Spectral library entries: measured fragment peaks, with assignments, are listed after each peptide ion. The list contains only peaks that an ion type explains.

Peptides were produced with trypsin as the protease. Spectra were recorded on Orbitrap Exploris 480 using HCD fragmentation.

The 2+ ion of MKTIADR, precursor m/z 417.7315
104.054: 8 "imm(M)"
112.088: 3 "imm(R-NH3)"
158.093: 6 "y1-NH3+"
175.120: 100 "y1+"
260.144: 7 "b2+"
322.154: 2 "b6-NH3++"
343.697: 3 "y6-NH3++"
344.159: 3 "b3-NH3+"
352.210: 7 "y6++"
361.186: 6 "b3+"
408.724: 5 "p-H2O++"
474.272: 11 "b4+"
557.308: 7 "y5-H2O+"
575.318: 55 "y5+"
703.414: 8 "y6+"
Probability: 0.99